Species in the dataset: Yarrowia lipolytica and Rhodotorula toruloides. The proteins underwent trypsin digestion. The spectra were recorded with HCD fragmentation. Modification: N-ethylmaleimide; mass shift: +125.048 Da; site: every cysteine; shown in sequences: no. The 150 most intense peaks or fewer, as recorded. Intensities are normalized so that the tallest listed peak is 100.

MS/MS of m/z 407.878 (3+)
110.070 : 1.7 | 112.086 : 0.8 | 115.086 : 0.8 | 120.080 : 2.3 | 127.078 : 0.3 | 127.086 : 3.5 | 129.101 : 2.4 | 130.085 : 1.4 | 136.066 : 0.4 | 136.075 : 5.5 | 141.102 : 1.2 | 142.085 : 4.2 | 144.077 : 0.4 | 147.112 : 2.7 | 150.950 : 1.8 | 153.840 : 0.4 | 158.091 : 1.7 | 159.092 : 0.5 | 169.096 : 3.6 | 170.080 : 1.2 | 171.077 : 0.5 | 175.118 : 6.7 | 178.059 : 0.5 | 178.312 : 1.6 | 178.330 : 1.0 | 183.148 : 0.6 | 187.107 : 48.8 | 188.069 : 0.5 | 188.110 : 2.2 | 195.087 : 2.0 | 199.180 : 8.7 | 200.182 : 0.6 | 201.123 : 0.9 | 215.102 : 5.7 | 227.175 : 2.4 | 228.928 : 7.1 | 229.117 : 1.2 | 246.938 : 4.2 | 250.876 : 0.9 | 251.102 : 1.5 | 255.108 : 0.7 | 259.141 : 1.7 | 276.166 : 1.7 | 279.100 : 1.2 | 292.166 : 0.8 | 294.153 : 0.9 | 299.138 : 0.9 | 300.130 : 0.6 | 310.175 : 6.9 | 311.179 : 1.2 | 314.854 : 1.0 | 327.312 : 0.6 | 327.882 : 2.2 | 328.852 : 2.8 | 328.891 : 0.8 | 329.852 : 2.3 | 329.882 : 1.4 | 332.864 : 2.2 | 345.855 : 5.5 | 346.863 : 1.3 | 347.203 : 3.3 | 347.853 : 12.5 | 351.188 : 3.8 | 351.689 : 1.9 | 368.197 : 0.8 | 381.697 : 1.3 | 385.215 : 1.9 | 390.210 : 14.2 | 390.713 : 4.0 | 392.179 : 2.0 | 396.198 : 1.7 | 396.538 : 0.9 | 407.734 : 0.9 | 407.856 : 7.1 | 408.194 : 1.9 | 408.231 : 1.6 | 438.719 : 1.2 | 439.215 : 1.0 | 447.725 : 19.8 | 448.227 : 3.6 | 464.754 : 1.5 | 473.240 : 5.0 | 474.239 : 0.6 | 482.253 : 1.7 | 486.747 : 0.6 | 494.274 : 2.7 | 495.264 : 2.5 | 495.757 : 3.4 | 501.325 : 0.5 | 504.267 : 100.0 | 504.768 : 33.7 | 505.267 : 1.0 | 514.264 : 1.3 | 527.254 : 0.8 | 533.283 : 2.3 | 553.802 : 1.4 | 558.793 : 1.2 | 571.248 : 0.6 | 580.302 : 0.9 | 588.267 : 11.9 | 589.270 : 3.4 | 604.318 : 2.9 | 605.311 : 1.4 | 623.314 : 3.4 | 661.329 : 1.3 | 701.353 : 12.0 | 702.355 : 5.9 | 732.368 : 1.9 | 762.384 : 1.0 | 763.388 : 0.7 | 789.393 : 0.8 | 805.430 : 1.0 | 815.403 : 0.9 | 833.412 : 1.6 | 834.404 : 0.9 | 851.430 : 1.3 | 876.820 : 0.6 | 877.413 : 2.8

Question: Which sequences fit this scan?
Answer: DVLDREFATR, confident, 99%

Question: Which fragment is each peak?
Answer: 504.267 -> y8++; 187.107 -> a2; 504.768 -> y8++ M+1; 447.725 -> y7++; 390.210 -> y6++; 310.175 -> b3-H2O; 175.118 -> y1; 215.102 -> b2; 390.713 -> y6++ M+1; 448.227 -> y7++ M+1; 495.757 -> y8-NH3++; 623.314 -> y5; 347.203 -> y3; 877.413 -> y7-NH3; 494.274 -> y4; 495.264 -> y8-H2O++; 120.080 -> imm(F); 188.110 -> a2 M+1; 158.091 -> y1-NH3; 259.141 -> y2-NH3; 276.166 -> y2; 553.802 -> y9++; 381.697 -> y6-NH3++; 514.264 -> LDRE internal; 311.179 -> b3-H2O M+1; 229.117 -> LD internal; 438.719 -> y7-H2O++; 505.267 -> y8++ M+2; 762.384 -> y6-NH3; 439.215 -> y7-NH3++; 201.123 -> LD-CO internal; 112.086 -> imm(R-NH3); 763.388 -> y6-NH3 M+1

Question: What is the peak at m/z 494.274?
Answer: The peak at m/z 494.274 is y4: the last 4 residues (FATR), charge 1+.

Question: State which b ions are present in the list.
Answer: b2.